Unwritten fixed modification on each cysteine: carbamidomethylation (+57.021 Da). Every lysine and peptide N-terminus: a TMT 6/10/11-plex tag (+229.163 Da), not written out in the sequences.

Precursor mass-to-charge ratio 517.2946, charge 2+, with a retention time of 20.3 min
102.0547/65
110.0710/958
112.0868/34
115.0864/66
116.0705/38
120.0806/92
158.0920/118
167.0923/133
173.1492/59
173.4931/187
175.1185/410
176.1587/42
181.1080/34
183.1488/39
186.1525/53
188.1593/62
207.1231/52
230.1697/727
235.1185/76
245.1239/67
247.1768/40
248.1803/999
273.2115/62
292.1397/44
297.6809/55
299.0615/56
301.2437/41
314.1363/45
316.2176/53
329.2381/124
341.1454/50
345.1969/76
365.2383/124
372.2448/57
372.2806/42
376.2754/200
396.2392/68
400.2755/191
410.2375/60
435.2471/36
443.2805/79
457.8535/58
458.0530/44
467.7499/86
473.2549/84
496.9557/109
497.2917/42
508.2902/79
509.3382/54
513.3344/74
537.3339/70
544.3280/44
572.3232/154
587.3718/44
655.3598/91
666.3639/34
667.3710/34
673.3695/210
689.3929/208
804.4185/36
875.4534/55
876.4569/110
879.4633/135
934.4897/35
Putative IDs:
1) DAGVTVSR 99%
PTMs: only the fixed ones
Chemical formula: C40[13C]4H77N12[15N]O15
Calculated monoisotopic mass: 1032.5767 Da
Cleavages seen: 5 of 7
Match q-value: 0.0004
Order not fixed by the main ion series: A2-G3, V6-S7
Peak annotations: [(112.09, "imm R-NH3"), (158.09, "y(1)-NH3"), (175.12, "y(1)"), (230.17, "cleaved tag"), (245.12, "y(2)-NH3"), (345.20, "b(1)"), (473.25, "b(3)"), (508.29, "precursor-H2O^2+"), (544.33, "a(4)"), (572.32, "b(4)"), (655.36, "b(5)-H2O"), (673.37, "b(5)"), (689.39, "y(7)")]

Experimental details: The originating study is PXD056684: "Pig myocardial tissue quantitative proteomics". Origin (species): Sus scrofa domesticus. For digestion, trypsin was used. Fragmentation was carried out by HCD, with Orbitrap Fusion as the instrument.